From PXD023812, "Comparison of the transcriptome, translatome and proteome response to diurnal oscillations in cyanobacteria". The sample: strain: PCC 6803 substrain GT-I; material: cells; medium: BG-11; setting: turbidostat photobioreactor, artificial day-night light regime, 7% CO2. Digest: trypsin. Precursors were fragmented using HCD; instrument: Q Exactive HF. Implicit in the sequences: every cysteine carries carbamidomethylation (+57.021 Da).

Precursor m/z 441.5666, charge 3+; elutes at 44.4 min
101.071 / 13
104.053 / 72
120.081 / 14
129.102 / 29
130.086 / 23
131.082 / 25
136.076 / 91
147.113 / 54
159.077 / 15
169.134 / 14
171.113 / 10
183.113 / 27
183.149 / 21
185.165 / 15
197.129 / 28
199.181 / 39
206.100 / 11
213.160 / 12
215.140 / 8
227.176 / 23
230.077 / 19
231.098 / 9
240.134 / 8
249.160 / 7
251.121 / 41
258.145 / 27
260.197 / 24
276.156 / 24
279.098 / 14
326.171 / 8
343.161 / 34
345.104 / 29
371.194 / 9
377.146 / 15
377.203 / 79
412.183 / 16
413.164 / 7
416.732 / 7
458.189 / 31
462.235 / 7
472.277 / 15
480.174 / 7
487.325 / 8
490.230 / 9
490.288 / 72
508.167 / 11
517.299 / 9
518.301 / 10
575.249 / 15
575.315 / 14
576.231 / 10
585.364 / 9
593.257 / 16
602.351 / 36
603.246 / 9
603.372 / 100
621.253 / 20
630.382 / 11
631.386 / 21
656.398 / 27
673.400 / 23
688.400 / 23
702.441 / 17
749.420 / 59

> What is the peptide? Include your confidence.
LGGDDYVLLTEK
P(correct): 0.99

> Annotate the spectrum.
147.113 -> y1, 276.156 -> y2, 377.203 -> y3, 490.288 -> y4, 603.372 -> y5, 702.441 -> y6, 171.113 -> b2, 343.161 -> b4, 458.189 -> b5, 621.253 -> b6, 129.102 -> y1-H2O, 130.086 -> y1-NH3, 258.145 -> y2-H2O, 472.277 -> y4-H2O, 585.364 -> y5-H2O, 603.246 -> b6-H2O, 593.257 -> a6, 185.165 -> int(VL-CO), 197.129 -> int(LT-H2O), 199.181 -> int(LL-CO), 213.160 -> int(VL), 215.140 -> int(LT), 227.176 -> int(LL), 230.077 -> int(GGD), 231.098 -> int(TE), 279.098 -> int(DY), 345.104 -> int(GGDD), 136.076 -> Imm-Y

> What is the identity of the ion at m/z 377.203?
m/z 377.203 represents y3, namely the last 3 residues (TEK), charge 1+.

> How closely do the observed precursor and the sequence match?
The calculated m/z is 441.5661, so the error is +1.1 ppm.